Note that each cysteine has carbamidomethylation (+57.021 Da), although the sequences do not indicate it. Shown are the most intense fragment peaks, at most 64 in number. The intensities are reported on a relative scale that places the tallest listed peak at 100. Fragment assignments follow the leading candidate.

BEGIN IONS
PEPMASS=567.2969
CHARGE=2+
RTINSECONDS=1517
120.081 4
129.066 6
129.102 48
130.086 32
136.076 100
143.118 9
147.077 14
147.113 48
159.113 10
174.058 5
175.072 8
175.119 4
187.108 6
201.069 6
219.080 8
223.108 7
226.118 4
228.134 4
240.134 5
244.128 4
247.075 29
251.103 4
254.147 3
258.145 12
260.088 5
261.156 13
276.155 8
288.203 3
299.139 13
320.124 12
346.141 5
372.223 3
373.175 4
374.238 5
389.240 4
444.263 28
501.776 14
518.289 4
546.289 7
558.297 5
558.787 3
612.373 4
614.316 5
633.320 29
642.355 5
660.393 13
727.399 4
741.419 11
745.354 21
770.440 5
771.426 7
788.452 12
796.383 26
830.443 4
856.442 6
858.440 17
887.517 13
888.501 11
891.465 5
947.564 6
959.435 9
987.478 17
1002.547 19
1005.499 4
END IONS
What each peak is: 147.113 -> y1+, 276.155 -> y2+, 389.240 -> y3+, 660.393 -> y5+, 788.452 -> y6+, 887.517 -> y7+, 444.263 -> y7++, 1002.547 -> y8+, 501.776 -> y8++, 247.075 -> b2+, 346.141 -> b3+, 745.354 -> b6+, 858.440 -> b7+, 987.478 -> b8+, 129.102 -> y1-H2O+, 130.086 -> y1-NH3+, 258.145 -> y2-H2O+, 770.440 -> y6-H2O+, 771.426 -> y6-NH3+, 219.080 -> a2+, 830.443 -> a7+, 558.297 -> prec-H2O++, 558.787 -> prec-NH3++, 228.134 -> int. VQ
Peptide matches:
* MDVQK(me)ELEK (80%)
* MDVQKE(me)LEK (5%)
Same sequence; the site is what is uncertain.
Neutral mass: 1132.579 Da

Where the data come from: The peptides result from digestion with trypsin. Mass spectrometer: Orbitrap Exploris 480. Fragmentation method: HCD.